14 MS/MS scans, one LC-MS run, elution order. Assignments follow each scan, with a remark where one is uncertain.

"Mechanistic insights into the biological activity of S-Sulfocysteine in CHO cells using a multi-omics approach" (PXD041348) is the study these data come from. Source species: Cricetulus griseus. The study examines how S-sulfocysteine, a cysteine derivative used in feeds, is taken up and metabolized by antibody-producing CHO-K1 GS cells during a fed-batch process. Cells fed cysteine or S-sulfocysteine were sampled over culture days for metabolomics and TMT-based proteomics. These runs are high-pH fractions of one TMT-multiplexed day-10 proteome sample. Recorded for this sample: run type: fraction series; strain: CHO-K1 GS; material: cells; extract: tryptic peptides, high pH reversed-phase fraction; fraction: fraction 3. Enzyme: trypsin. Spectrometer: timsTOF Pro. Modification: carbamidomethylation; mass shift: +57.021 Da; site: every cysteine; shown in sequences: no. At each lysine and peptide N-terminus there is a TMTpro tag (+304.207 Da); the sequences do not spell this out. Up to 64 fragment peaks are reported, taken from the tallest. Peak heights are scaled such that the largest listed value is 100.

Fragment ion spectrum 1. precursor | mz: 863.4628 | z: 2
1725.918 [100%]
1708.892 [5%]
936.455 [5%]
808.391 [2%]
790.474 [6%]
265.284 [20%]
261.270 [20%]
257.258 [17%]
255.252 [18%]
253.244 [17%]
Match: SQCQQPAGNK (0.60)
Identified fragments:
mz,ion
790.474,y5
808.391,b4
936.455,b5
1725.918,precursor

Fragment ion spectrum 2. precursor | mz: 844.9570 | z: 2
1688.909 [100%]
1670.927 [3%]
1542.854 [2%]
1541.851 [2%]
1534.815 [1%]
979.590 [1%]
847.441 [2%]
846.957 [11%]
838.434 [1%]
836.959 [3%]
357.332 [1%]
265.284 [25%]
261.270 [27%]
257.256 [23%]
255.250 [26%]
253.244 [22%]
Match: CASSTGQLKE (0.60)
Identified fragments:
mz,ion
979.590,y6
1541.851,b9
1542.854,b9 iso1
1688.909,precursor

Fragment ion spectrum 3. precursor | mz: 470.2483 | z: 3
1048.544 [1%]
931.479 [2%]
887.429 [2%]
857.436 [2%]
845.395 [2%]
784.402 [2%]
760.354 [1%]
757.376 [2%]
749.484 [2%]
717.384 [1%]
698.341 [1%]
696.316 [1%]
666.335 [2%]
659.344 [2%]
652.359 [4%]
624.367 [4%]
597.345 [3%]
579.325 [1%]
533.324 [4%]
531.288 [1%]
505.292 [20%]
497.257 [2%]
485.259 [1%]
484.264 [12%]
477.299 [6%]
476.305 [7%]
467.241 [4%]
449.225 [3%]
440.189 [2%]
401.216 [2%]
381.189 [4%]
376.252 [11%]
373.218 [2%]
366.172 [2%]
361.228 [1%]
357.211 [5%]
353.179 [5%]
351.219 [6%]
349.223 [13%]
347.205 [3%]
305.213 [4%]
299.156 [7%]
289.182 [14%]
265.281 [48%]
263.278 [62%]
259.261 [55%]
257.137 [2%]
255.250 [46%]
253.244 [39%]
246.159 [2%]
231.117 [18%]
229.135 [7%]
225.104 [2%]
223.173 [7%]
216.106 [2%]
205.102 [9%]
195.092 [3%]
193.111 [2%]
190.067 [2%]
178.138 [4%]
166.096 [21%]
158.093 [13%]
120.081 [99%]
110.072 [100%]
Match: AEFCLHTAR (0.90)
Modifications: only the fixed ones | Molecular formula: C55[13C]7H98N16[15N]2O17S | Precursor mass error: -1.6 ppm | Explained intensity: 40% | Specificity: one end was not made by the enzyme | Order not shown by the fragments: A8-R9
Identified fragments:
mz,ion
110.072,imm(H)
120.081,imm(F)
158.093,y1-NH3
246.159,y2
305.213,whole tag
347.205,y3
376.252,b1
467.241,y4-NH3
477.299,a2
484.264,y4
505.292,b2
579.325,y5-H2O
597.345,y5
624.367,a3
652.359,b3
757.376,y6
887.429,y7-NH3

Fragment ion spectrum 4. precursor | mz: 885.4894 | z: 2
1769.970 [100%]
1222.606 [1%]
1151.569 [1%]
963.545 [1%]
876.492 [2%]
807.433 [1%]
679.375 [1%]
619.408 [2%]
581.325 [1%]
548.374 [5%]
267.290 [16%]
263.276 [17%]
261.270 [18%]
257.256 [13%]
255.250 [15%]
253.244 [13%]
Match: SGMVQSQEAPK (0.90)
Modifications: only the fixed ones | Molecular formula: C63[13C]14H130N16[15N]4O24S | Precursor mass error: +0.2 ppm | Explained intensity: 55% | Specificity: one end was not made by the enzyme | Order not shown by the fragments: S1-V4, S6-E8, P10-K11
Identified fragments:
mz,ion
548.374,y2
619.408,y3
679.375,b4
807.433,b5
876.492,precursor-H2O^2
963.545,y6
1151.569,b8
1222.606,b9
1769.970,precursor

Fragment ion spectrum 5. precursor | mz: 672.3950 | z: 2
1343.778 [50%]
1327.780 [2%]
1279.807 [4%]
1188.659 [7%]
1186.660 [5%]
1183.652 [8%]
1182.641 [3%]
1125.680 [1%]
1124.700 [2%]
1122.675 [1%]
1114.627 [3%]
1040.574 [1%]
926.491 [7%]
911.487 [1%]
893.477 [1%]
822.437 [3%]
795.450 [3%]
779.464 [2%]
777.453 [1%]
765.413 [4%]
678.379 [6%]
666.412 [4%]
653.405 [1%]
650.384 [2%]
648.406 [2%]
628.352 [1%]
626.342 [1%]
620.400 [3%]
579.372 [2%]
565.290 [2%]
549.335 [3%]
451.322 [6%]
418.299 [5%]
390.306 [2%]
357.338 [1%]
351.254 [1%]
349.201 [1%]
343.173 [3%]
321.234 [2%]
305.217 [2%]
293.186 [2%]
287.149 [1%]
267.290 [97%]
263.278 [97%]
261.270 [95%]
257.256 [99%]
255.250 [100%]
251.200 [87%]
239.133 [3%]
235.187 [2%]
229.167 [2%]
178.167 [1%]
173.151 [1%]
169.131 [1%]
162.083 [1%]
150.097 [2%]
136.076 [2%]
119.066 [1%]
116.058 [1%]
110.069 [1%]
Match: IMESGAK (0.85)
Modifications: only the fixed ones | Molecular formula: C46[13C]14H104N10[15N]4O17S | Precursor mass error: -1.6 ppm | Explained intensity: 14% | Specificity: one end was not made by the enzyme | Order not shown by the fragments: none
Identified fragments:
mz,ion
305.217,whole tag
390.306,a1
418.299,b1
451.322,y1
549.335,b2
579.372,y3
648.406,y4-H2O
650.384,a3
666.412,y4
678.379,b3
765.413,b4
777.453,y5-H2O
795.450,y5
822.437,b5
893.477,b6
926.491,y6
1343.778,precursor

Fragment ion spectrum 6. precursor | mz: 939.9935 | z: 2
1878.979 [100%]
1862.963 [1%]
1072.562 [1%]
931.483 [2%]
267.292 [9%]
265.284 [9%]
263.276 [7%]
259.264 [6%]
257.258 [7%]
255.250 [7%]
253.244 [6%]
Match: QLCTPANAPVGQYR (0.60)
Identified fragments:
mz,ion
931.483,precursor-NH3^2
1072.562,y10
1878.979,precursor

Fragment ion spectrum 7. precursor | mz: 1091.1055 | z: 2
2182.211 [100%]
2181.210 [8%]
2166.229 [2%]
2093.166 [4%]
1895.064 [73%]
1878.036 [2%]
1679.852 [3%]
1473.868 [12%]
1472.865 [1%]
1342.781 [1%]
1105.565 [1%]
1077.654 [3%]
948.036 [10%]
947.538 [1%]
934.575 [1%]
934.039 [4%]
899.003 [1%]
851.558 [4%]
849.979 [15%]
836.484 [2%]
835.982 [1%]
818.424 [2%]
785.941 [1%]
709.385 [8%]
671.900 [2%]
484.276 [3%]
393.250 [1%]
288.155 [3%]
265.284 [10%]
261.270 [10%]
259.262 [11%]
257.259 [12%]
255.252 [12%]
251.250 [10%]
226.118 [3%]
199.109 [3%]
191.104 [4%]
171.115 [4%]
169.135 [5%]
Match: GGKPEPPAM[Oxidation]PQ[Ammonia-loss]PVPTA (0.35)
Identified fragments:
mz,ion
191.104,y2
288.155,y3
484.276,y5
671.900,b8^2
851.558,b3
1077.654,b5

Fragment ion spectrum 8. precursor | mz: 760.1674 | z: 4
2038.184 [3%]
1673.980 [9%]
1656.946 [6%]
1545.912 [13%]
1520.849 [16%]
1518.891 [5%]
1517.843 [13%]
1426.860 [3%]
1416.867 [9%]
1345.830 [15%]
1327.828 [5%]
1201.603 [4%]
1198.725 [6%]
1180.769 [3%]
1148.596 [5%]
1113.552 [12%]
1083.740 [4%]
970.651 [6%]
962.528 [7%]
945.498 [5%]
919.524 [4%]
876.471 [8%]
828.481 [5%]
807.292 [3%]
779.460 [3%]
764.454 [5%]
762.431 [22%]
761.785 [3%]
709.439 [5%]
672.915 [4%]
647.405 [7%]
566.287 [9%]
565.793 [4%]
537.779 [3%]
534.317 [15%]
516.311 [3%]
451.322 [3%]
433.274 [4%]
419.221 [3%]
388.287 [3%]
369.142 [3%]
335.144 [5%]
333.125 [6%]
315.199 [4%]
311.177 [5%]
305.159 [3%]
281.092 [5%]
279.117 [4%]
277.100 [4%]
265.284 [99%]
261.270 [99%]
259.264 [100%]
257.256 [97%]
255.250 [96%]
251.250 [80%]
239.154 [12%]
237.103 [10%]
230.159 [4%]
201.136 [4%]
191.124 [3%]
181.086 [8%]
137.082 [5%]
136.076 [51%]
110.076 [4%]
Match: QTIDNS[Dehydrated]QGAYQEAFDISKK (0.85)
Modifications: dehydration on S6 | Molecular formula: C116[13C]21H216N28[15N]6O42 | Precursor mass error: +2.2 ppm | Explained intensity: 22% | Order not shown by the fragments: Q7-A9, F14-D15, S17-K18
Identified fragments:
mz,ion
136.076,imm(Y)
433.274,b1
451.322,y1
516.311,b2-H2O
534.317,b2
647.405,b3
762.431,b4
764.454,y8-H2O^2
828.481,y9-H2O^2
876.471,b5
945.498,b6
970.651,y3
1083.740,y4
1113.552,b8-NH3
1180.769,y5-H2O
1201.603,b9
1327.828,y6-H2O
1345.830,y6
1416.867,y7
1545.912,y8
1656.946,y9-NH3
1673.980,y9

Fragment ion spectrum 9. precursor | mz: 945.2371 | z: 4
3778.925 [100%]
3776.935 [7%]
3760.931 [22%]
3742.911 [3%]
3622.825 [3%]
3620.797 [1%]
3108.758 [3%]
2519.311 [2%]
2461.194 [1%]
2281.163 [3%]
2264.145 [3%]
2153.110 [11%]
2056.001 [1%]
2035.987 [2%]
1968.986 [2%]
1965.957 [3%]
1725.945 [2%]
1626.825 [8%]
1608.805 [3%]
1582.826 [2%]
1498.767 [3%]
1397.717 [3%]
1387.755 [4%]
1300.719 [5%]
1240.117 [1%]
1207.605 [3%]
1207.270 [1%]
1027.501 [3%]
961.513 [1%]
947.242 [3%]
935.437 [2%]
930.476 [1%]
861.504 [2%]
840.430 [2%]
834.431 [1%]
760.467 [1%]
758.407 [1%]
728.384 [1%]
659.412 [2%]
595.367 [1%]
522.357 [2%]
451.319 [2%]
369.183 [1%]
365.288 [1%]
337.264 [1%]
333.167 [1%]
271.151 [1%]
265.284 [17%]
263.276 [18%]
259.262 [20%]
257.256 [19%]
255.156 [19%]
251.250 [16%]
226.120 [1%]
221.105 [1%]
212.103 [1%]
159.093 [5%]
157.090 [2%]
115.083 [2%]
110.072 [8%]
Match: no confident match

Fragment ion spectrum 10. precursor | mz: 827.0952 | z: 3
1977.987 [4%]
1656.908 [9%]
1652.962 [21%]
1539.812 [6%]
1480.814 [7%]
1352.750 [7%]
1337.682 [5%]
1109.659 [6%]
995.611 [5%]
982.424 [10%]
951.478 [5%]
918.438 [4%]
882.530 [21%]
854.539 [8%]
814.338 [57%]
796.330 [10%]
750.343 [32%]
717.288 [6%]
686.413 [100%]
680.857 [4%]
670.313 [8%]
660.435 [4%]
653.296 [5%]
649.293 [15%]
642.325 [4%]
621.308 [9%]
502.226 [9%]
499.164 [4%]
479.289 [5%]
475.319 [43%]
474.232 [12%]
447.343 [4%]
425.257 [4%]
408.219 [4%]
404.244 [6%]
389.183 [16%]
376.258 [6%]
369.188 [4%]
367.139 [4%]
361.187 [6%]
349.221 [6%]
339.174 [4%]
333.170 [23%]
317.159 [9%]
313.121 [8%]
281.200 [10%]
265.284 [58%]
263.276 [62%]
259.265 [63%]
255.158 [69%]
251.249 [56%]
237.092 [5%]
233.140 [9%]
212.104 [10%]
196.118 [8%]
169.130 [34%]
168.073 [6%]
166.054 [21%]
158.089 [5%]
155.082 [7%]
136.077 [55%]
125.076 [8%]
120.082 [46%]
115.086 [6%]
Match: AVPNPVINPYQPAPPSGYFM[Oxidation] (0.99)
Modifications: oxidation on M20 | Molecular formula: C110[13C]7H172N24[15N]2O31S | Precursor mass error: +2.4 ppm | Explained intensity: 46% | Specificity: one end was not made by the enzyme | Order not shown by the fragments: P3-N4, P5-V6, P9-Q11, P12-A13, P15-Y18
Identified fragments:
mz,ion
120.082,imm(F)
136.077,imm(Y)
166.054,y1
313.121,y2
376.258,b1
389.183,int PYQ
408.219,int VPNP
475.319,b2
502.226,int PPSGY
649.293,int PPSGYF
686.413,b4
717.288,y6
750.343,y7-CH4SO
796.330,y7-H2O
814.338,y7
854.539,a6
882.530,b6
918.438,y9-CH4SO
982.424,y9
995.611,b7
1109.659,b8
1352.750,b10-NH3
1480.814,b11-NH3

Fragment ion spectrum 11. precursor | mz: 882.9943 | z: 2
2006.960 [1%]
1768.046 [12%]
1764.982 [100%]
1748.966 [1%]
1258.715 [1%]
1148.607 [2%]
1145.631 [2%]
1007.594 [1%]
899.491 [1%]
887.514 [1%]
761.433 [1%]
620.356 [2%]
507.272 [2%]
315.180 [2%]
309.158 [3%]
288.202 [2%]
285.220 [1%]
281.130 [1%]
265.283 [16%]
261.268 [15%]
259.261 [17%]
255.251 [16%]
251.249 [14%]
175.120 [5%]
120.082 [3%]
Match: SDLPGIFSAGLDLR (0.90)
Modifications: only the fixed ones | Molecular formula: C73[13C]7H130N18[15N]2O24 | Precursor mass error: -0.1 ppm | Explained intensity: 53% | Specificity: one end was not made by the enzyme | Order not shown by the fragments: S1-D2, P4-I6, F7-D12
Identified fragments:
mz,ion
120.082,imm(F)
175.120,y1
288.202,y2
507.272,b2
620.356,b3
887.514,b6
1145.631,y11
1258.715,y12
1764.982,precursor

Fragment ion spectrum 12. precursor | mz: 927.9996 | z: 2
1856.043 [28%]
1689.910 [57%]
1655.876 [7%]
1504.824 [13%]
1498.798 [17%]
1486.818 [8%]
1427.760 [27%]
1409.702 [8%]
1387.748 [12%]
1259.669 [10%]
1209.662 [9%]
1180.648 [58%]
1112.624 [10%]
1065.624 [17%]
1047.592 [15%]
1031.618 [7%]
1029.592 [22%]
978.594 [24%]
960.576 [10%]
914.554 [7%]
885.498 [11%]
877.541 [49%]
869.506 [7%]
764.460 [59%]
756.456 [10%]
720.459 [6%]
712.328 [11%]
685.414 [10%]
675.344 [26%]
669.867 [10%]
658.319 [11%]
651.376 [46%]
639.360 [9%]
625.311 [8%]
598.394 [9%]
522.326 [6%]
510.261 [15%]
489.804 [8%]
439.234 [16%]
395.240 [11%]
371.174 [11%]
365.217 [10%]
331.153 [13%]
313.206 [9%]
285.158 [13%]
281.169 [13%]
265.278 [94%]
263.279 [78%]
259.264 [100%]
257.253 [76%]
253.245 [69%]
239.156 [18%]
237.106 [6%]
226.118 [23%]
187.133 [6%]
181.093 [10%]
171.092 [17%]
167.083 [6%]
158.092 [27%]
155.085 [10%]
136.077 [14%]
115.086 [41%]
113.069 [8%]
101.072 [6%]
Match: FAQILTSDPQVNAF (0.99)
Modifications: only the fixed ones | Molecular formula: C79[13C]7H132N18[15N]2O25 | Precursor mass error: -0.1 ppm | Explained intensity: 29% | Specificity: one end was not made by the enzyme | Order not shown by the fragments: F1-Q3, P9-V11, N12-A13
Identified fragments:
mz,ion
101.072,imm(Q)
651.376,b3
658.319,y6-NH3
675.344,y6
764.460,b4
877.541,b5
960.576,b6-H2O
978.594,b6
1065.624,b7
1180.648,b8
1387.748,b10-H2O
1486.818,b11-H2O
1504.824,b11
1689.910,b13

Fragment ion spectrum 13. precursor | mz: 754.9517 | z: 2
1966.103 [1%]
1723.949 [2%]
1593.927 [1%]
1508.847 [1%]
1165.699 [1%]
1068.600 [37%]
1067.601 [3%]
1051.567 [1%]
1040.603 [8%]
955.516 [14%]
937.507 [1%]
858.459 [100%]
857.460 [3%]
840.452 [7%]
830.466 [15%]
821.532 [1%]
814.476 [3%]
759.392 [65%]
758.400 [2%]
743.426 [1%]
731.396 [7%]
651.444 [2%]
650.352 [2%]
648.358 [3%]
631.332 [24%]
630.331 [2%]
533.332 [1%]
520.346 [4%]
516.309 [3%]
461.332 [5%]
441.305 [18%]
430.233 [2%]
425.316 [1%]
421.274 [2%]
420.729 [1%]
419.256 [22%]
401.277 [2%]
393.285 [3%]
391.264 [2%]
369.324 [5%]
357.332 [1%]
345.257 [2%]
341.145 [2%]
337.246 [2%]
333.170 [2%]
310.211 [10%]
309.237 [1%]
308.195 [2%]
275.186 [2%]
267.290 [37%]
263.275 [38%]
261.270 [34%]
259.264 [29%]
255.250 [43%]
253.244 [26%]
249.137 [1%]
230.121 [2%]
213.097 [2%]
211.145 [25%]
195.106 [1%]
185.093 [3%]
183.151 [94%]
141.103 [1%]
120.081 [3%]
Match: NPDQVPIPIVL (0.99)
Modifications: only the fixed ones | Molecular formula: C64[13C]7H118N14[15N]2O19 | Precursor mass error: -3.1 ppm | Explained intensity: 46% | Taxon: Cricetulus griseus | Specificity: one end was not made by the enzyme | Order not shown by the fragments: P8-L11
Identified fragments:
mz,ion
308.195,int PIP
310.211,int VPI
341.145,int PDQ
391.264,a1
419.256,b1
441.305,y4
516.309,b2
520.346,int PIPIV
631.332,b3
650.352,int PDQVPI
651.444,y6
731.396,a4
759.392,b4
830.466,a5
840.452,b5-H2O
858.459,b5
937.507,b6-H2O
955.516,b6
1040.603,a7
1051.567,b7-NH3
1068.600,b7

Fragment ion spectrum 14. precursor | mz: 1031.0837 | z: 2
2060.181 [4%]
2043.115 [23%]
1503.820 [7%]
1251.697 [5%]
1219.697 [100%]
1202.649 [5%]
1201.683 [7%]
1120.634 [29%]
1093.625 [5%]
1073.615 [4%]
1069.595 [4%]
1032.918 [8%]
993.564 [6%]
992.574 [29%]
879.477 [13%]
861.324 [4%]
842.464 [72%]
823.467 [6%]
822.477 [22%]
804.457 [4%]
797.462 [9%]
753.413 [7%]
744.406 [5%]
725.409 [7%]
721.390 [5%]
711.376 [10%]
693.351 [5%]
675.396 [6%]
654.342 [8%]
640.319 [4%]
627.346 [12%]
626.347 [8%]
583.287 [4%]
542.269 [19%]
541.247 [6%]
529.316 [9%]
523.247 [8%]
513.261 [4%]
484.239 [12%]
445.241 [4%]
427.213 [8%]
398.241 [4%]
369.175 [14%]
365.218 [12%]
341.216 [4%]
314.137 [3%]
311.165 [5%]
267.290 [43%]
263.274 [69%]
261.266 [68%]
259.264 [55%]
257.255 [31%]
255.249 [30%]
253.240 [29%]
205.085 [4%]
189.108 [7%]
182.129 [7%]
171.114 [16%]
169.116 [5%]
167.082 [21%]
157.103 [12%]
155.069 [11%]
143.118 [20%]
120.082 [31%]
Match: ELGAFGLQVPSELGGLGL (0.85)
Modifications: only the fixed ones | Molecular formula: C88[13C]7H154N20[15N]2O28 | Precursor mass error: +2.4 ppm | Explained intensity: 35% | Taxon: Cricetulus griseus | Specificity: one end was not made by the enzyme | Order not shown by the fragments: E1-A4, P10-L18
Identified fragments:
mz,ion
120.082,imm(F)
171.114,y2-H2O
314.137,int PSE
341.216,y4-H2O
398.241,int GLQV
484.239,int PSELG
675.396,b4
804.457,b5-H2O
822.477,b5
842.464,y9
879.477,b6
992.574,b7
1069.595,y11
1120.634,b8
1201.683,b9-H2O
1219.697,b9